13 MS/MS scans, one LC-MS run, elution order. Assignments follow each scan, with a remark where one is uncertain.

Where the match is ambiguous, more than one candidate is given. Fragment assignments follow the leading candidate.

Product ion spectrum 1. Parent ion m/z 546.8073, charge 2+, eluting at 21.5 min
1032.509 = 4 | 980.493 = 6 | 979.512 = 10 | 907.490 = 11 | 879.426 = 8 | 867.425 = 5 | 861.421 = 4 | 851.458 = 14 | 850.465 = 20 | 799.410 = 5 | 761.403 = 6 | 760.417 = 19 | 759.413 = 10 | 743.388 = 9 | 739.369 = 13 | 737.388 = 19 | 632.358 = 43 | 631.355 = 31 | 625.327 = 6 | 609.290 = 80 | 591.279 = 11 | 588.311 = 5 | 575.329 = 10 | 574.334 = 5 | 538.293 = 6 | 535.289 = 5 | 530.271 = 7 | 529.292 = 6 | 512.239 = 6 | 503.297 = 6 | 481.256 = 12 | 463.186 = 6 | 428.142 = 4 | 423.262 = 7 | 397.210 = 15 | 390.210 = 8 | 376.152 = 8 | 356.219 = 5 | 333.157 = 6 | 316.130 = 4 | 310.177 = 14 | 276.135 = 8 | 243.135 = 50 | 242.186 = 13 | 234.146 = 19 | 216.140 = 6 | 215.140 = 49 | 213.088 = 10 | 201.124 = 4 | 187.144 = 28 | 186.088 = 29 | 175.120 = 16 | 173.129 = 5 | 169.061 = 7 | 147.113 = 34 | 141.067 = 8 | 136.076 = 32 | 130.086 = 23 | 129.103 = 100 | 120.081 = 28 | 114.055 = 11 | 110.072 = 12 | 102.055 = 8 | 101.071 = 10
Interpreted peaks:
- 102.06: immonium E
- 129.10: y1-H2O
- 130.09: y1-NH3
- 136.08: immonium Y
- 147.11: y1
- 215.14: a2
- 234.15: y2
- 243.14: b2
- 356.22: b3
- 376.15: int(PDY)
- 397.21: y3
- 463.19: int(PDYS)
- 481.26: y8-H2O^2
- 512.24: y4
- 538.29: prec-NH3^2
- 591.28: y5-H2O
- 609.29: y5
- 737.39: y6
- 850.47: y7
- 979.51: y8
Proposed sequence: LELKPDYSK
Estimated confidence: highly likely, 90%
Modified residues: none
Chemical formula: C50H81N11O16
Monoisotopic mass: 1091.5863 Da
Error: +12.6 ppm
Bond coverage: 8 of 8
Organism: Saccharomyces cerevisiae
Precursor neutral mass: 1091.600 Da
Peptide ends: one end was not made by the enzyme
Order not shown by the fragments: none

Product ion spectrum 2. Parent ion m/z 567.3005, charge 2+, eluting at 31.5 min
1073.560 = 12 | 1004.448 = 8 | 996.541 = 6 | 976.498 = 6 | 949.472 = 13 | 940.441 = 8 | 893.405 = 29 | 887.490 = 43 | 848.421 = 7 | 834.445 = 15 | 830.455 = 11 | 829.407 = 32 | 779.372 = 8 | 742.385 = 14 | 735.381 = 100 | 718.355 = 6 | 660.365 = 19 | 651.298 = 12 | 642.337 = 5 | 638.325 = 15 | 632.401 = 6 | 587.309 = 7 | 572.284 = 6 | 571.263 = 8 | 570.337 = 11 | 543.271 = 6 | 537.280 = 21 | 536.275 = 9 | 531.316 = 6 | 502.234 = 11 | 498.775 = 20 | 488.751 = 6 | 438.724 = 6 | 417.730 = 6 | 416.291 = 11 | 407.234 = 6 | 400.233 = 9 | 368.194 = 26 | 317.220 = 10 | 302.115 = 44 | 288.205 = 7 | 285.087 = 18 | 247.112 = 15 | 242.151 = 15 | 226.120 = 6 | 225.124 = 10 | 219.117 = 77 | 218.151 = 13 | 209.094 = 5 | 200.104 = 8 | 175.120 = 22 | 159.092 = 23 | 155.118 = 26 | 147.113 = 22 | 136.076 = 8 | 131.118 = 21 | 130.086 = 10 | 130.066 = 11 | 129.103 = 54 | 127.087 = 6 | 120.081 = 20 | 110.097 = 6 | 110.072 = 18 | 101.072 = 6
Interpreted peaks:
- 129.10: y1-H2O
- 130.09: y1-NH3
- 147.11: y1
- 218.15: y2
- 219.12: a2
- 247.11: b2
- 317.22: y3
- 416.29: y4
- 531.32: y5
- 660.37: y6
- 830.46: y8
- 887.49: y9
Proposed sequence: M(ox)VGGIEDVVAK
Estimated confidence: almost certain, 99%
Modified residues: oxidation on M1
Chemical formula: C48H84N12O17S
Monoisotopic mass: 1132.5798 Da
Error: +5.8 ppm
Bond coverage: 8 of 10
Organism: Saccharomyces cerevisiae
Precursor neutral mass: 1132.586 Da
Peptide ends: one end was not made by the enzyme
Order not shown by the fragments: M1-V2, G4-I5

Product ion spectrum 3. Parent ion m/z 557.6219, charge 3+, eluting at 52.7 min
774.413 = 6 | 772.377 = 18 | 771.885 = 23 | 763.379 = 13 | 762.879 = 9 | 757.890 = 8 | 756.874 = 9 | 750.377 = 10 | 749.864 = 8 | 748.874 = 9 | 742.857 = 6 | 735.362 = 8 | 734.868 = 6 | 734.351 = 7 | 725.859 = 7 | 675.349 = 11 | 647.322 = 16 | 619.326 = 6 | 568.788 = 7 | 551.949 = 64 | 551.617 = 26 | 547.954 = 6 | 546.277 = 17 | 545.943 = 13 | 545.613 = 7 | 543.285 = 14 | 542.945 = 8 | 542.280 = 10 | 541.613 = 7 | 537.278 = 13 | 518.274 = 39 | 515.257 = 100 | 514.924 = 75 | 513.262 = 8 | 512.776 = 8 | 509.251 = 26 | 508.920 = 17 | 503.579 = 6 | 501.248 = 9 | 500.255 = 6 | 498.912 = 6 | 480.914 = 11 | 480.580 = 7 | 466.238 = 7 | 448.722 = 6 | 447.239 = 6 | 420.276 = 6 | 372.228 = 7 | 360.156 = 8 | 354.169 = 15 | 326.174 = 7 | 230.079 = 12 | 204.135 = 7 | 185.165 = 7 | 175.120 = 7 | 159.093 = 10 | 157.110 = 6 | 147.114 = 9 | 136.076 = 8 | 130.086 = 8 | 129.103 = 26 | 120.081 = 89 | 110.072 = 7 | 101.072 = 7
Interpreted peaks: none made
Proposed sequence: unidentified
Precursor neutral mass: 1669.844 Da

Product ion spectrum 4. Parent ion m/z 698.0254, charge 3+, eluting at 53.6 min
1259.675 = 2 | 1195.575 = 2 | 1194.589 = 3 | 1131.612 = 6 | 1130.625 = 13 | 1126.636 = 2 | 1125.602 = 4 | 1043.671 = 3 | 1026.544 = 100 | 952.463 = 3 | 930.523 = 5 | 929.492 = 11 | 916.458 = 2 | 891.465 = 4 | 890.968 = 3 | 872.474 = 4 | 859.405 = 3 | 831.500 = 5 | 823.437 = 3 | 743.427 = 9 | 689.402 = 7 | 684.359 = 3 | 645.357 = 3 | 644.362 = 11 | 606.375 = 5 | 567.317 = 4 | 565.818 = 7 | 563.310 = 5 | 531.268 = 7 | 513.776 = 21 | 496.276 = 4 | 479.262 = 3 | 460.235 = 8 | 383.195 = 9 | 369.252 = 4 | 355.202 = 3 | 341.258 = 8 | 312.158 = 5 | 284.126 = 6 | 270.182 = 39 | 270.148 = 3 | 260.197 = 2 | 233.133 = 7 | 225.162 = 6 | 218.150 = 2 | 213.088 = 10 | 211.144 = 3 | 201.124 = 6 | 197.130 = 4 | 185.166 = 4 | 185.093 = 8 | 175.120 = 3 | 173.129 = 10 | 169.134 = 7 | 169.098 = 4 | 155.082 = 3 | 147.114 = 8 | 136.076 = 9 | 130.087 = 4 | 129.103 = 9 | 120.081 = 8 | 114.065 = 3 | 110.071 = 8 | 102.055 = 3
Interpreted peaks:
- 102.06: immonium E
- 120.08: immonium F
- 129.10: y1-H2O
- 130.09: y1-NH3
- 147.11: y1
- 185.09: a2
- 201.12: y2-NH3
- 213.09: b2
- 218.15: y2
- 312.16: b3
- 355.20: int(EKP)
- 479.26: y4
- 565.82: y10^2
- 689.40: y6
- 890.97: y16^2
- 891.47: y16^2 isotope
- 1130.63: y10
- 1259.68: y11
Proposed sequence: DPVSSLSFEPSEKPIFNAK
Estimated confidence: highly likely, 90%
Modified residues: none
Chemical formula: C95H146N22O31
Monoisotopic mass: 2091.0524 Da
Error: +0.9 ppm
Bond coverage: 8 of 18
Organism: Saccharomyces cerevisiae
Precursor neutral mass: 2091.054 Da
Peptide ends: one end was not made by the enzyme
Order not shown by the fragments: D1-P2, S4-F8, P10-K13, P14-I15, F16-N17

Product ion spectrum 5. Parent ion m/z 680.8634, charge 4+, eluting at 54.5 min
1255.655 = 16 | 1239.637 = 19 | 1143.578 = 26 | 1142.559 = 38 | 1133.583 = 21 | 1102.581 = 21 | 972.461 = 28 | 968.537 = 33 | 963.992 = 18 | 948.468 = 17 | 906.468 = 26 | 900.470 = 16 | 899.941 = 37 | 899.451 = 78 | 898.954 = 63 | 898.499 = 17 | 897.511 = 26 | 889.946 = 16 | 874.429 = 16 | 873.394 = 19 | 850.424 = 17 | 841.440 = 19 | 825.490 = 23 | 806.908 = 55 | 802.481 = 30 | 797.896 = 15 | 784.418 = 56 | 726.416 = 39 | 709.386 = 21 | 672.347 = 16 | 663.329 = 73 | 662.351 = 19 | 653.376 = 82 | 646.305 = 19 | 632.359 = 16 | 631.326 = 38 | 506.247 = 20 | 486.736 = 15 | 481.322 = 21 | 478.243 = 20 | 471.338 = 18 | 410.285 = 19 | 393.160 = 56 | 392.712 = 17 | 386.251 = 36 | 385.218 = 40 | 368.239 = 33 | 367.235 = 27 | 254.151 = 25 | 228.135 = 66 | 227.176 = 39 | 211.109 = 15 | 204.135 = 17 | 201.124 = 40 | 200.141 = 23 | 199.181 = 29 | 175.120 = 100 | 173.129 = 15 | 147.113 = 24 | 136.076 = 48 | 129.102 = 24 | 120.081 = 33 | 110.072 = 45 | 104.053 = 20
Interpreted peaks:
- 104.05: immonium M
- 110.07: immonium H
- 120.08: immonium F
- 129.10: y1-H2O
- 147.11: y1
- 204.14: y2
- 392.71: y8^2
- 506.25: b4-H2O
- 653.38: y7
- 662.35: b5-H2O
- 663.33: b5-NH3
- 726.42: y14^2
- 784.42: y8
- 897.51: y9
- 906.47: y17^2
- 968.54: y10
Proposed sequence: TFFQRLNMNDREVVALMGAHALGK with an M+2 precursor
Estimated confidence: more likely than not, 80%
Alternatives: TFFQRLNMN(deam)DREVVALMGAHALGK with an M+1 precursor - less likely, 5%
Either deamidation, or the instrument picked a heavier isotope.
Organism: Saccharomyces cerevisiae
Precursor neutral mass: 2719.424 Da (M+2 peak)

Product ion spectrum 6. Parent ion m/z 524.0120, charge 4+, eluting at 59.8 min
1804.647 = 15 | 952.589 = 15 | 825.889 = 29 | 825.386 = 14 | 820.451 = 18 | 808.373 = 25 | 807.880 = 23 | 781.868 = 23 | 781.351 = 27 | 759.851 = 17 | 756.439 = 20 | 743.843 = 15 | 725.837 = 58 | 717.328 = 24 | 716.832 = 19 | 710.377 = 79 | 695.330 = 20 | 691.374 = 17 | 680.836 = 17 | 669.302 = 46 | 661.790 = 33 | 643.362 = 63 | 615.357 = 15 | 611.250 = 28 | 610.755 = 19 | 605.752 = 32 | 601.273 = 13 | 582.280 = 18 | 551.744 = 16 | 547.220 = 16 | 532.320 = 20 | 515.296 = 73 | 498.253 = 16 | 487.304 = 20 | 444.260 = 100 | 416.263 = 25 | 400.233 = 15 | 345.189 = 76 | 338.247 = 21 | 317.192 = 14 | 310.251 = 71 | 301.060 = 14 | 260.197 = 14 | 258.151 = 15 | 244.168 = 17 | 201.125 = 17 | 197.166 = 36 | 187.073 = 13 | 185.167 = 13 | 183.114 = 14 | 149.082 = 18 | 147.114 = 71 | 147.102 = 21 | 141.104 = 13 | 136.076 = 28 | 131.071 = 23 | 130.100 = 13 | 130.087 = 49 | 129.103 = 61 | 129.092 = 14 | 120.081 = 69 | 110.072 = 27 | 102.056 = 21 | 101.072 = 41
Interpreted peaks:
- 101.07: immonium Q
- 110.07: immonium H
- 129.10: y1-H2O
- 130.09: y1-NH3
- 147.11: y1
- 183.11: int(TV-H2O)
- 187.07: int(DA)
- 201.13: int(TV)
- 258.15: b5^2
- 317.19: a3
- 345.19: b3
- 416.26: a4
- 444.26: b4
- 487.30: a5
- 515.30: b5
- 547.22: y9-NH3^2
- 582.28: b15^3
- 601.27: y5
- 610.76: y10-H2O^2
- 611.25: y10-NH3^2
- 615.36: a6
- 643.36: b6
- 669.30: y11^2
- 716.83: y12-H2O^2
- 717.33: y12-NH3^2
- 725.84: y12^2
- 756.44: b7
- 781.35: y13-NH3^2
- 825.39: y14^2
Proposed sequence: RSTVAQLVQTLEQHDAMK plus a potassium ion in place of a proton (+37.956 Da), site not determined
Estimated confidence: about even, 40%
Precursor neutral mass: 2092.019 Da

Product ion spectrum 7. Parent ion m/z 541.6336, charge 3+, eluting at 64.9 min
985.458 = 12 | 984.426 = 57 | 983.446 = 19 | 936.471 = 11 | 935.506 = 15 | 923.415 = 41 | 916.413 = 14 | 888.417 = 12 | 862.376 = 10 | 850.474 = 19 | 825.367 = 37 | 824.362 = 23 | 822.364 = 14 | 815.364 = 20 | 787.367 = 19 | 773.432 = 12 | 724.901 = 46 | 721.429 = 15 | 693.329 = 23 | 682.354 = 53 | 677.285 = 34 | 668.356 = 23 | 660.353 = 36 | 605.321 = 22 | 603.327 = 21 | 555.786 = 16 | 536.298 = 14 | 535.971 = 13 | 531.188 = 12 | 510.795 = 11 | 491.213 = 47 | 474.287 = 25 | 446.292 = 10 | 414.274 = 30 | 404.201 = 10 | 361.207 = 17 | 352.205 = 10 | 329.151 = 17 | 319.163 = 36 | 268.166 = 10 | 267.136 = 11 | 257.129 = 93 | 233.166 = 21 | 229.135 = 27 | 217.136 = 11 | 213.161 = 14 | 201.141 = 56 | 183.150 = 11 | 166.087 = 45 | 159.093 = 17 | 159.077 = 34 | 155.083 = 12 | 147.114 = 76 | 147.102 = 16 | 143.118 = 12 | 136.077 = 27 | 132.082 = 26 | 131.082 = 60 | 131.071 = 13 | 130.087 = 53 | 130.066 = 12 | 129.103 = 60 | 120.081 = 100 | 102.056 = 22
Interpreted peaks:
- 102.06: immonium E
- 120.08: immonium F
- 129.10: y1-H2O
- 130.09: y1-NH3
- 147.11: y1
- 229.14: b4-NH3^2
- 268.17: int(PGI)
- 361.21: b3
- 414.27: y4
- 446.29: a4
- 474.29: b4
- 510.80: y10^2
- 535.97: prec-NH3^3
- 555.79: b10^2
- 603.33: b5
- 605.32: b11^2
- 660.35: b6
- 682.35: b13^2
- 724.90: y14-H2O^2
- 773.43: b7
- 850.47: y8
Proposed sequence: RFGLEGLESVVPGIK with a sodium ion in place of a proton (+21.982 Da) (unlocalised)
Estimated confidence: highly likely, 90%
Organism: Saccharomyces cerevisiae
Precursor neutral mass: 1621.879 Da

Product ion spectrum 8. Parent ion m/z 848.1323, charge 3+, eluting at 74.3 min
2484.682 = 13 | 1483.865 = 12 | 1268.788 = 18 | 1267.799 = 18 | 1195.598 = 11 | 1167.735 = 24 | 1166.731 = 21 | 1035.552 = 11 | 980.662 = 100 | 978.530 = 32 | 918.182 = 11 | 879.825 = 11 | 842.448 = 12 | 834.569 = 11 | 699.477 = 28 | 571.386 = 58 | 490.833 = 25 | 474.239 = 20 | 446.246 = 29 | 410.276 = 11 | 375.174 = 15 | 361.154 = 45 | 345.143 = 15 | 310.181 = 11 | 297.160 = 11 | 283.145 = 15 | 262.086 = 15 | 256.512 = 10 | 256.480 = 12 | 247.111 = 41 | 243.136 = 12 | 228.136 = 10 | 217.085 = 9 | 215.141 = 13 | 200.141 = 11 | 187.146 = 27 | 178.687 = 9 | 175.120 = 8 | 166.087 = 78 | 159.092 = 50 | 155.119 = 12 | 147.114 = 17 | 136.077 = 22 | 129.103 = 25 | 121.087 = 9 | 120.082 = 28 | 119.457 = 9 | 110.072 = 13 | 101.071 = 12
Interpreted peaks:
- 101.07: immonium Q
- 129.10: y1-H2O
- 147.11: y1
- 159.09: immonium W
- 187.15: int(LT-CO)
- 200.14: int(NL-CO)
- 215.14: int(LT)
- 217.09: int(SE)
- 228.14: int(NL)
- 247.11: b2
- 262.09: int(M(ox)N)
- 297.16: b3-CH4SO
- 345.14: int(QSE)
- 361.15: b3
- 375.17: int(M(ox)NL)
- 410.28: int(PAIK)
- 446.25: a4
- 474.24: b4
- 490.83: y9^2
- 571.39: y5
- 699.48: y6
- 842.45: prec-NH3^3
- 978.53: y18^2
- 980.66: y9
- 1166.73: y10
- 1167.74: y10 isotope
- 1267.80: y11
- 1483.87: y13
Proposed sequence: VM(ox)NLLSDAAQSETWPAIKPLLTK
Estimated confidence: almost certain, 99%
Modified residues: oxidation on M2
Chemical formula: C114H188N28O35S
Monoisotopic mass: 2541.3513 Da
Error: +9.4 ppm
Bond coverage: 11 of 22
Organism: Saccharomyces cerevisiae
Precursor neutral mass: 2541.375 Da
Peptide ends: one end was not made by the enzyme
Order not shown by the fragments: V1-M2, S6-Q10, S11-E12, P15-I17, P19-T22

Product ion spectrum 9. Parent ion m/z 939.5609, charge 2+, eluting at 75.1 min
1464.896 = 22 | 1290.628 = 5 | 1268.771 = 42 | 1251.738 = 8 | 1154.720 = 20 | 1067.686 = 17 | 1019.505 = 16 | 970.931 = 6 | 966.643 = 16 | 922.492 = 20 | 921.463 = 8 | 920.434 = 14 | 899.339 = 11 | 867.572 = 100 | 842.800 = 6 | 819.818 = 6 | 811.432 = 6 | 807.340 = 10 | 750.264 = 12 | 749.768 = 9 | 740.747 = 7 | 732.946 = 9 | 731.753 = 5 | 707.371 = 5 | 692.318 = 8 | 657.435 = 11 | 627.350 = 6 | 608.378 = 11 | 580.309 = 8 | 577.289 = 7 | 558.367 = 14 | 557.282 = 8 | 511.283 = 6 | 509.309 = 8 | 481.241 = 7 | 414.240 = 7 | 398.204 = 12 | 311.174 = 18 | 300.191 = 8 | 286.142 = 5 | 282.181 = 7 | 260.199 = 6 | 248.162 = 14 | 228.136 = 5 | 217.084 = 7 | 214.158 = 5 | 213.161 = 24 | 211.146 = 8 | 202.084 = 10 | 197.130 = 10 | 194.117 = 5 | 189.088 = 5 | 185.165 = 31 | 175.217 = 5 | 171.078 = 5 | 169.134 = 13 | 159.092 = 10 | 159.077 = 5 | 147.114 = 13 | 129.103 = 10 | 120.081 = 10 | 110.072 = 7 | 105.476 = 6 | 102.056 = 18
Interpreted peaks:
- 129.10: y1-H2O
- 147.11: y1
- 169.13: int(PV-CO)
- 171.08: int(ST-H2O)
- 185.17: a2
- 189.09: int(ST)
- 197.13: int(PV)
- 202.08: int(SN)
- 211.15: int(PI)
- 213.16: b2
- 228.14: int(QV)
- 260.20: y2
- 282.18: b3-H2O
- 300.19: b3
- 311.17: int(NPV)
- 398.20: int(SNPV)
- 414.24: b4
- 509.31: int(PIVAQ)
- 511.28: b5
- 558.37: y5
- 608.38: int(PIVAQV)
- 657.44: y6
- 707.37: b7-NH3
- 732.95: y14^2
- 811.43: b8
- 867.57: y8
- 966.64: y9
- 1067.69: y10
- 1154.72: y11
- 1251.74: y12-NH3
- 1268.77: y12
- 1464.90: y14
Proposed sequence: VISNPVNSTVPIVAQVLK
Estimated confidence: almost certain, 99%
Modified residues: none
Chemical formula: C85H148N22O25
Monoisotopic mass: 1877.0986 Da
Error: +4.6 ppm
Bond coverage: 13 of 17
Organism: Saccharomyces cerevisiae
Precursor neutral mass: 1877.107 Da
Peptide ends: one end was not made by the enzyme
Order not shown by the fragments: V1-I2, P11-I12, A14-V16

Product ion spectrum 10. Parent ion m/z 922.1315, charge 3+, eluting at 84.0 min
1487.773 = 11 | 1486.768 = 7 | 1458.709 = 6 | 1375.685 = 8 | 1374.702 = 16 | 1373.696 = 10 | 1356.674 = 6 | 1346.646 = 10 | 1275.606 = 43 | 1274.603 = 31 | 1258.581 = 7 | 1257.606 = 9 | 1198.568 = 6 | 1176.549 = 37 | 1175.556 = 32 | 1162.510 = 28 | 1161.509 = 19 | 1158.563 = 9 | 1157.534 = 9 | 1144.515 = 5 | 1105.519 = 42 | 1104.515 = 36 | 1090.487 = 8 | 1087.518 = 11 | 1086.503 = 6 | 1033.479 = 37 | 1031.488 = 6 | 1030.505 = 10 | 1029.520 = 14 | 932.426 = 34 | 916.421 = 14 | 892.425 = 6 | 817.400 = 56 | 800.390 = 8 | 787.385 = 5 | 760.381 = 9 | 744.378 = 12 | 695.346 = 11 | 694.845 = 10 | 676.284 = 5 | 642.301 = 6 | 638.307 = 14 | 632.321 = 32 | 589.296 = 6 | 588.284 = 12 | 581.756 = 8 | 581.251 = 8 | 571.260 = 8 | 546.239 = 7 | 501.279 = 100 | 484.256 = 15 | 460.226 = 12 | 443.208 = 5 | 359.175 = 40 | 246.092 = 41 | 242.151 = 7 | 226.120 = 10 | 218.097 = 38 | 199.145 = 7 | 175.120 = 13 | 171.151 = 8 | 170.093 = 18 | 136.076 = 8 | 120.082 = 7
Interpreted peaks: none made
Proposed sequence: unknown
Precursor neutral mass: 2763.373 Da

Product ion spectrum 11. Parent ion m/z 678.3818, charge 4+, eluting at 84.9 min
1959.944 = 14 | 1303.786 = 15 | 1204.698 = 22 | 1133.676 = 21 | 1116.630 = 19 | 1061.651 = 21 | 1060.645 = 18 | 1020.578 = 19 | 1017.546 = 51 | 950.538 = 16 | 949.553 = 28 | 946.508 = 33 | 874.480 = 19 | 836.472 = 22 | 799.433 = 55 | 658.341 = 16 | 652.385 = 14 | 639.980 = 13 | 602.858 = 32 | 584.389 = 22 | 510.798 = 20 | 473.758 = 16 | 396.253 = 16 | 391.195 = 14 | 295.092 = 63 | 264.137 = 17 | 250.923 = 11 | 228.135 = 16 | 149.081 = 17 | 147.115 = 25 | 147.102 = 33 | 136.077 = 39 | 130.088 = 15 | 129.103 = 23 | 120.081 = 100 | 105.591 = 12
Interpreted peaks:
- 120.08: immonium F
- 129.10: y1-H2O
- 130.09: y1-NH3
- 136.08: immonium Y
- 147.12: y1
- 228.14: int(VQ)
- 473.76: b8^2
- 510.80: y9^2
- 584.39: y5
- 602.86: y11^2
- 652.39: y12^2
- 799.43: b7
- 836.47: y7
- 874.48: y16-NH3^2
- 946.51: b8
- 949.55: y8
- 1017.55: b9
- 1020.58: y9
- 1116.63: y10-NH3
- 1133.68: y10
- 1204.70: y11
- 1303.79: y12
Proposed sequence: TTRPETLFAVQYVALALDHPIVQK
Estimated confidence: highly likely, 90%
Modified residues: none
Chemical formula: C125H200N32O35
Monoisotopic mass: 2709.4854 Da
Error: +4.7 ppm
Bond coverage: 11 of 23
Organism: Saccharomyces cerevisiae
Precursor neutral mass: 2709.498 Da
Peptide ends: one end was not made by the enzyme
Order not shown by the fragments: T1-L7, V10-Y12, D18-H19, P20-Q23

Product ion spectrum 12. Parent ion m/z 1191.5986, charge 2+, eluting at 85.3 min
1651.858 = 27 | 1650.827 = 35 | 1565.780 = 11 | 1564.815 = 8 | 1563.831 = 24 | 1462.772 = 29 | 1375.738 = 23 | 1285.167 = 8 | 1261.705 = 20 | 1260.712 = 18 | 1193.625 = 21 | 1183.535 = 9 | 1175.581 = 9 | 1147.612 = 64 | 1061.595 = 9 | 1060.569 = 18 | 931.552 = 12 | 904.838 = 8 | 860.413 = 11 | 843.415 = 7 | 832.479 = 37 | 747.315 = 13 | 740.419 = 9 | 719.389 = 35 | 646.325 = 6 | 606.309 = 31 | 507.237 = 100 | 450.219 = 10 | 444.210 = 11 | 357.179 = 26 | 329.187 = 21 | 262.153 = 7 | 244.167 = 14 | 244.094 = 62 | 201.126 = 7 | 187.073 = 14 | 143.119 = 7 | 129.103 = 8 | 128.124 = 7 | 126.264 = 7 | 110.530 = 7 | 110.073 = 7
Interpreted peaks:
- 129.10: y1-H2O
- 187.07: b2
- 244.09: b3
- 244.17: y2
- 357.18: b4
- 444.21: b5
- 747.32: b8
- 860.41: b9
Proposed sequence: DAGLSTSDISEVLLVGGM(ox)SRMPK with an M+3 precursor
Estimated confidence: about even, 50%
Alternatives: DAGLSTSDISEVLLVGGMSRM(ox)PK with an M+3 precursor - less likely, 30%
Too few site-determining ions to place the modification firmly.
Precursor neutral mass: 2381.183 Da (M+3 peak)

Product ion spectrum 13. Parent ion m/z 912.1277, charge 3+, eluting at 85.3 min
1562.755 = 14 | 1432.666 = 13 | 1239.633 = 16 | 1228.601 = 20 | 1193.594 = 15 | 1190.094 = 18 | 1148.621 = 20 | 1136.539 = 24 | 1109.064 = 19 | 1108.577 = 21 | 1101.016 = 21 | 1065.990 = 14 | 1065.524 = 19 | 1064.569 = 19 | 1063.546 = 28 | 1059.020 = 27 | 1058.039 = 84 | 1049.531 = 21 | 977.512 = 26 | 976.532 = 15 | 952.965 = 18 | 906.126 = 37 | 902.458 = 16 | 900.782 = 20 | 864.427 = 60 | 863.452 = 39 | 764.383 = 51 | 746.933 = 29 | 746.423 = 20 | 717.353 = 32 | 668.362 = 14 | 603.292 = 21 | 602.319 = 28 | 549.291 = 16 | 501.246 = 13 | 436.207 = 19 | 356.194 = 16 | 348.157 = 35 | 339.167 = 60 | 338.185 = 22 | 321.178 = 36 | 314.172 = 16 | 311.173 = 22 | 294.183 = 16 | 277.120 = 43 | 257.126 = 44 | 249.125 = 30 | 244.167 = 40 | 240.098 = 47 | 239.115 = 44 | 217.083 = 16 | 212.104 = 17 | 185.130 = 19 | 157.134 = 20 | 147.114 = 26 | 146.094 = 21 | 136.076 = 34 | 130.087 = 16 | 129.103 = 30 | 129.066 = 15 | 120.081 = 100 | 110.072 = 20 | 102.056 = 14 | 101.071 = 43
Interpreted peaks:
- 101.07: a1
- 120.08: immonium F
- 129.10: y1-H2O
- 130.09: y1-NH3
- 136.08: immonium Y
- 147.11: y1
- 239.12: b2-H2O
- 240.10: b2-NH3
- 257.13: b2
- 321.18: y3
- 338.19: b3-H2O
- 339.17: b3-NH3
- 356.19: b3
- 436.21: y4
- 501.25: b4-H2O
- 549.29: y5
- 717.35: b6
- 764.38: y7
- 863.45: y8
- 902.46: y16^2
- 906.13: prec-H2O^3
- 952.97: y17^2
- 976.53: y9
- 1049.53: y19-NH3^2
- 1058.04: y19^2
- 1108.58: y20^2
- 1190.09: y21^2
- 1239.63: y22^2
- 1562.76: y14
Proposed sequence: QQVYTPLTQIDFSQSLVSQLDSSK, carrying a sodium ion in place of a proton (+21.982 Da) at an undetermined site
Estimated confidence: highly likely, 90%
Organism: Saccharomyces cerevisiae
Precursor neutral mass: 2733.361 Da

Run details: The material is from Saccharomyces cerevisiae. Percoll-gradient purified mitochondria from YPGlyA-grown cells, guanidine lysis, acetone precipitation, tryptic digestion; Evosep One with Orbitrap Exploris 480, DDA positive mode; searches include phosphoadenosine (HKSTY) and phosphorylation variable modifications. Experimental condition: material: mitochondria; genotype: wild type; method: Orbitrap Exploris 480, DDA positive mode. The digestion used trypsin. How were the ions fragmented? By HCD.